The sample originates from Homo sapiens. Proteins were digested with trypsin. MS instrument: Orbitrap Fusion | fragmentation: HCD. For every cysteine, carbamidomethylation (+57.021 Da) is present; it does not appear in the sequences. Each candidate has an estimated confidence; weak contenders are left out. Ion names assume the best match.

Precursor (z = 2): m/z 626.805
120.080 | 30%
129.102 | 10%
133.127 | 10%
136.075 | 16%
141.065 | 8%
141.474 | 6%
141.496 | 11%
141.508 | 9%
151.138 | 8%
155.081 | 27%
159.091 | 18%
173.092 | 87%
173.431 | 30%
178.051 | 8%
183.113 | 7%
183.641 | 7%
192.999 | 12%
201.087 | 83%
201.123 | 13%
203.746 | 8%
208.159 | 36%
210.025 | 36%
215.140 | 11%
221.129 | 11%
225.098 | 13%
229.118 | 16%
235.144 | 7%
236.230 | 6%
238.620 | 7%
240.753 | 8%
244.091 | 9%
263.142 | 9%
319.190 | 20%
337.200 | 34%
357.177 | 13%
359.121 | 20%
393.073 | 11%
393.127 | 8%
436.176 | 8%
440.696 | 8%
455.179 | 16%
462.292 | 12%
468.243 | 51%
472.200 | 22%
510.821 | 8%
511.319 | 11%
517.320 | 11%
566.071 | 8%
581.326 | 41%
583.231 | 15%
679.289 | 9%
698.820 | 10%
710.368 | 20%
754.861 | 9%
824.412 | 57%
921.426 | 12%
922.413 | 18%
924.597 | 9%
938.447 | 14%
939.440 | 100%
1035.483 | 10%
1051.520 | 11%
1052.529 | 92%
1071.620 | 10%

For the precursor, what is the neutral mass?
1251.595 Da, from (m/z − 1.00728) × 2.

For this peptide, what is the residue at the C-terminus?
It is lysine (K).

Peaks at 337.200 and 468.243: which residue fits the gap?
The spacing comes out at 131.043. That corresponds to methionine (M), residue mass 131.040.

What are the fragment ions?
y(1)-H2O	133.127
y(1)	151.138
a(2)	173.092
b(2)	201.087
LD-CO internal	201.123
y(2)	208.159
LD internal	229.118
NE internal	244.091
y(3)-H2O	319.190
y(3)	337.200
NEL internal	357.177
DNE internal	359.121
y(4)	468.243
ELDN internal	472.200
y(5)	581.326
y(6)	710.368
y(7)	824.412
y(8)-H2O	921.426
y(8)-NH3	922.413
y(8)	939.440
y(9)	1052.529

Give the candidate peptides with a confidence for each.
AELDNELMEGK[+4.0251]
Certainty: confident

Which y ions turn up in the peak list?
y1, y2, y3, y4, y5, y6, y7, y8 and y9.

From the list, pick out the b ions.
b2.

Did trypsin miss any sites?
No site was missed.

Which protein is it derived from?
Serine/threonine-protein kinase PRP4 homolog (PRP4K, Q13523), residues 118 to 128.